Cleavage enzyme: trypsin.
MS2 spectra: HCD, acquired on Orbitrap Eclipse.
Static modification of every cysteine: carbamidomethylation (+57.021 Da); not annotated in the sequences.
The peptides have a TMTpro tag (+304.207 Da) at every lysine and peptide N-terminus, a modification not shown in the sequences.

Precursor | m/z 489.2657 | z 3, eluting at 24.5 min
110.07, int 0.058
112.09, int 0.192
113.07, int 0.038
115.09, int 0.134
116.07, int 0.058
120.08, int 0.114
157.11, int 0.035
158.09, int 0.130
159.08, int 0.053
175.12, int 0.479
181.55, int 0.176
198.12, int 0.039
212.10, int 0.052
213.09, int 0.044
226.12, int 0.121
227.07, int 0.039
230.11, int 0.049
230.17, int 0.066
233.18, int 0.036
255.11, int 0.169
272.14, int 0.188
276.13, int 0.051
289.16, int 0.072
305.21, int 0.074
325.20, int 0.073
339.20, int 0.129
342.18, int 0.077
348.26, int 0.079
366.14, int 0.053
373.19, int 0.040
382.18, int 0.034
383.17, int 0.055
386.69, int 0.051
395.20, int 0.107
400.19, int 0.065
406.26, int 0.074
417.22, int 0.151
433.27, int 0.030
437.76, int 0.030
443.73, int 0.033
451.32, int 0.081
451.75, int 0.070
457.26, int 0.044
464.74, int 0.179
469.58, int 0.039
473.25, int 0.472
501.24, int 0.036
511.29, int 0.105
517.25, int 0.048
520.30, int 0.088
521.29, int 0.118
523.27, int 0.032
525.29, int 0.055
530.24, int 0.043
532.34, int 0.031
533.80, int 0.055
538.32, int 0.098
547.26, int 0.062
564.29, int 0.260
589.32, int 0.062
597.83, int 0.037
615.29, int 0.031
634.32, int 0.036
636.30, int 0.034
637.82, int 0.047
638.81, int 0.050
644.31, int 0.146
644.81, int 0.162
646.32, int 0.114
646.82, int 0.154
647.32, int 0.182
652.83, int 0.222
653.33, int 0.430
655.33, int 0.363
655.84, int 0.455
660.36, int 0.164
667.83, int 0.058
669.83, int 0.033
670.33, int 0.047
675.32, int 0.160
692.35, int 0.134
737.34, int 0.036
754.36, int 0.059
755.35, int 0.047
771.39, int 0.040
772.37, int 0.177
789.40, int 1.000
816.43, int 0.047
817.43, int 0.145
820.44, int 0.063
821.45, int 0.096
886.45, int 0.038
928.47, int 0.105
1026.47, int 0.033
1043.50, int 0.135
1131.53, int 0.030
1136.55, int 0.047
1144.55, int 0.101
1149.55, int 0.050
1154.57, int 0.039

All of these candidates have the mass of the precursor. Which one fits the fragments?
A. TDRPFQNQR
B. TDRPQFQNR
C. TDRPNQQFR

It is B, TDRPQFQNR.

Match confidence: very strong, 99%
Peak labels:
  112.09 R-NH3 immonium
  120.08 F immonium
  157.11 y1-H2O
  158.09 y1-NH3
  175.12 y1
  198.12 internal-PQ-CO
  226.12 internal-PQ
  272.14 y2-NH3
  276.13 internal-QF
  289.16 y2
  305.21 intact tag
  339.20 b3 2+
  373.19 internal-PQF
  386.69 y6-NH3 2+
  395.20 y6 2+
  400.19 y3-NH3
  406.26 b1
  417.22 y3
  451.75 b5 2+
  464.74 y7-NH3 2+
  473.25 y7 2+
  501.24 internal-PQFQ
  521.29 b2
  525.29 b6 2+
  547.26 y4-NH3
  564.29 y4
  589.32 b7 2+
  615.29 internal-PQFQN
  660.36 b3-NH3
  675.32 y5-NH3
  692.35 y5
  772.37 y6-NH3
  789.40 y6
  928.47 y7-NH3
  1043.50 y8-NH3